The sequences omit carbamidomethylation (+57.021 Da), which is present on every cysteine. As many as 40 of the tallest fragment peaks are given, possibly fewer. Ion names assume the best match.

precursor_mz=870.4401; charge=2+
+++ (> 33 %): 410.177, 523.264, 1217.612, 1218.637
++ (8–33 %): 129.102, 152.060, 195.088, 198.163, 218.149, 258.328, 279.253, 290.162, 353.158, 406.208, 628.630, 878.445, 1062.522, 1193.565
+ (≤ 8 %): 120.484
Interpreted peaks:
  218.149 y2
  406.208 y4
  878.445 y9
  1217.612 y12
  353.158 b3
  410.177 b4
  523.264 b5
  129.102 y1-H2O
  195.088 HG internal
Suggested sequence: TNHGLPELNASSIGMAK
P(correct): 0.90
PTMs: none
Formula: C73H122N22O25S
Calculated monoisotopic mass: 1738.8672 Da
Error: -0.9 ppm
Explained intensity: 64%
Backbone bonds with an ion: 6 of 16
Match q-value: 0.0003

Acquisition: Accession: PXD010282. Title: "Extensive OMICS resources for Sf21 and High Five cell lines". The study's record names Spodoptera frugiperda and Trichoplusia ni. Experimental condition: strain: High Five; material: cells; extract: tryptic peptides, high pH reversed-phase prefractionated; method: MaxQuant Andromeda peak list, HCD FTMS. The peptides come from proteins digested with trypsin. The software merged each recognised isotope cluster into one peak at charge 1.